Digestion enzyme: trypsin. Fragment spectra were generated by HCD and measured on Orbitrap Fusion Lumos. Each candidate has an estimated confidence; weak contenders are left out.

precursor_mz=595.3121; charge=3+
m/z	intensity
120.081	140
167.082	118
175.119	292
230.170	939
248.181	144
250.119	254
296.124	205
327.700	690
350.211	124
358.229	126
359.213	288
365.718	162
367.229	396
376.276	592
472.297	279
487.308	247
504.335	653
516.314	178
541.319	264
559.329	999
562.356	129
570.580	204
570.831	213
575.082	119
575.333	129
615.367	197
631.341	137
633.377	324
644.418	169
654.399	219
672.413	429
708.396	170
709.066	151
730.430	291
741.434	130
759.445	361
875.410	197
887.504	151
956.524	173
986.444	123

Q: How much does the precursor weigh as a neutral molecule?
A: With 1.00728 as the proton mass, (m/z − 1.00728) × 3 = 1782.914 Da.

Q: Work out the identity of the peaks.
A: {"376.276": "y1 +K(+229.16)", "504.335": "y2 +Q", "633.377": "y3 +E", "730.430": "y4 +P", "365.718": "y4²⁺", "359.213": "b1 +(+229.16)-E", "472.297": "b2 +L", "559.329": "b3 +S", "672.413": "b4 +I", "759.445": "b5 +S", "887.504": "b6 +Q", "487.308": "y2-NH3", "615.367": "y3-H2O", "541.319": "b3-H2O", "654.399": "b4-H2O", "741.434": "b5-H2O", "956.524": "b7-H3PO4", "644.418": "a4", "230.170": "tag ion"}

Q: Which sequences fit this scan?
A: (+229.16)-ELSISQS(+79.97)PEQK(+229.16)
How sure: firm, 99%
Could also be: none

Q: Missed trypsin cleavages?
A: Missed cleavages: none.